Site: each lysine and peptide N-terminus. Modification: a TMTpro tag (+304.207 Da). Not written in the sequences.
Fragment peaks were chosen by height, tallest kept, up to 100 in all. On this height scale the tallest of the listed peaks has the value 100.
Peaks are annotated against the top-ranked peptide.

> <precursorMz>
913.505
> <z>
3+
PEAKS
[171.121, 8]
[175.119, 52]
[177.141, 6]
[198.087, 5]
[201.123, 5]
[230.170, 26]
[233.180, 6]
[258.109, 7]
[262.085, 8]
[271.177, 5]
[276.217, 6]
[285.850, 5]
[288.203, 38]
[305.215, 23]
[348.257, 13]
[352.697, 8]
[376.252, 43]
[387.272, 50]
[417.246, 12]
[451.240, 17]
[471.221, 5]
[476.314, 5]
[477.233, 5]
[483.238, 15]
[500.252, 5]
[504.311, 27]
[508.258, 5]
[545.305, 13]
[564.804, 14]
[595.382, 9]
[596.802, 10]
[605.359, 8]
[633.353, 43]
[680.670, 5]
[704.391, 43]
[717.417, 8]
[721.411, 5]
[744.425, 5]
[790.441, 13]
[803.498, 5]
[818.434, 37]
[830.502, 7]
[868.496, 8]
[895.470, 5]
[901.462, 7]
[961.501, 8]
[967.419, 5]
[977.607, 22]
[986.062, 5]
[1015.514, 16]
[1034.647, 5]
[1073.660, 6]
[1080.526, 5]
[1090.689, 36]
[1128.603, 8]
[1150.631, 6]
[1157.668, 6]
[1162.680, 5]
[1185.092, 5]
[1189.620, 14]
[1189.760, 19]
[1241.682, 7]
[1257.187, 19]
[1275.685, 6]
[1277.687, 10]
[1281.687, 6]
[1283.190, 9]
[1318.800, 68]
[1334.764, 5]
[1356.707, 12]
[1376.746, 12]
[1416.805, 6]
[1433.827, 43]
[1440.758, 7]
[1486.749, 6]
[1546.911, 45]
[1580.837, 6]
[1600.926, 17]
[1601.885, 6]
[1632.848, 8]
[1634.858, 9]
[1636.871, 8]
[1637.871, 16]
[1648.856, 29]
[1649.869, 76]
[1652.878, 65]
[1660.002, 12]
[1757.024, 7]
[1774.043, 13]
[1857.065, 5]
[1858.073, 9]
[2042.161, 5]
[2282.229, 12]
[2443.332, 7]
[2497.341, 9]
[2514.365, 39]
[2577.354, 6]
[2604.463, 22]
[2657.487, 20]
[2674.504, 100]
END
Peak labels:
1318.800 y8+
175.119 y1+
1546.911 y10+
1433.827 y9+
633.353 b3+
376.252 b1+
704.391 b4+
288.203 y2+
818.434 b5+
1090.689 y6+
504.311 b2+
305.215 tag ion
977.607 y5+
1189.760 y7+
1015.514 b7-CH4SO+
348.257 a1+
545.305 y4+
790.441 a5+
1774.043 y12+
1356.707 b10-CH4SO+
417.246 y3+
1660.002 y11+
595.382 y7++
262.085 internal NM[Oxidation]
717.417 y9++
1128.603 b8-CH4SO+
605.359 a3+
258.109 internal QE
1757.024 y12-NH3+
1241.682 b9-CH4SO+
830.502 y11++
1073.660 y6-NH3+
1416.805 y9-NH3+
2042.161 y15-CH4SO+
803.498 internal LKQE
271.177 y2-NH3+
476.314 a2+
Peptide call: AQEANM[Oxidation]NLLDEVLKQEIR
P(correct): 99%
Other candidates: n/a
PTMs: oxidation on M6
Chemical formula: C105[13C]14H202N28[15N]4O38S
Calculated monoisotopic mass: 2737.4930 Da
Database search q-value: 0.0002
Protein: Alpha-aminoadipic semialdehyde synthase, mitochondrial (Aass, Q99K67)
Protein's organism: Mus musculus
Stretches of unproven order: none

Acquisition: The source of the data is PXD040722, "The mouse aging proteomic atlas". Organism of origin: Mus musculus. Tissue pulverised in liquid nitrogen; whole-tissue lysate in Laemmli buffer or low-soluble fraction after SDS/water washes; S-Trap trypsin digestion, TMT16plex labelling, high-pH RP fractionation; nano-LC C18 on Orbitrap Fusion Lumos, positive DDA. Experimental condition: strain: C57BL/6J; genotype: wild type; mixed in run: ages 6, 15, 24 and 30 months. Proteolysis was carried out with trypsin. The mass spectrometer was Orbitrap Fusion Lumos.